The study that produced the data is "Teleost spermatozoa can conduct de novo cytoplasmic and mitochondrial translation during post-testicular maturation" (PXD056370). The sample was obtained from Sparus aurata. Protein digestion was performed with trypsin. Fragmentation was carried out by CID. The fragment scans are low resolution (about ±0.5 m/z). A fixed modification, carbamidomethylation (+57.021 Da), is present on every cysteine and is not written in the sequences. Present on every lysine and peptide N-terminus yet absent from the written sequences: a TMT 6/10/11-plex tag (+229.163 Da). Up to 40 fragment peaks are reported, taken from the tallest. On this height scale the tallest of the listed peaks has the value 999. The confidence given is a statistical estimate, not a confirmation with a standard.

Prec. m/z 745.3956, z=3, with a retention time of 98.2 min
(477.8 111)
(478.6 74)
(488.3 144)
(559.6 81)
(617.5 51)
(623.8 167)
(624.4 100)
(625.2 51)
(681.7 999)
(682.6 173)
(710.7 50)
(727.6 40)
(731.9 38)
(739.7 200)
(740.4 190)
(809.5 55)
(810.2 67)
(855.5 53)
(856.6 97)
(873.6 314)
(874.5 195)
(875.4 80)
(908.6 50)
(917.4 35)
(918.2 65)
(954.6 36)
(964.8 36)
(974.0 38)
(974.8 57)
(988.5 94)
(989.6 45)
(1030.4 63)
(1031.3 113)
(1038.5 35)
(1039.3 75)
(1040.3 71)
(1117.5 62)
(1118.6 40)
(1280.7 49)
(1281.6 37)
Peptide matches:
* RPIMVQYEDQQESLLR | 99%
PTMs: only the fixed ones
Chemical formula: C94[13C]4H161N26[15N]O30S
Calculated mass: 2233.1728 Da
Precursor mass error: -3.5 ppm
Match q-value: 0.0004
Species: Sparus aurata
Neutral mass: 2233.165 Da
Order not shown by the fragments: R1-Q6, Y7-E8
What each peak is:
b6++ 477.8
y4 488.3
y9++ or b7++ 559.6
y5 617.5
b8++ 623.8
b9++ 681.7
parent-H2O+++ 739.7
y7-H2O 855.5
y7 or b12++ 873.6
b13++ 917.4
b6 954.6
b14++ 974.0
y8 988.5
y8 isotope 989.6
b15++ 1030.4
y10 1280.7
y10 isotope 1281.6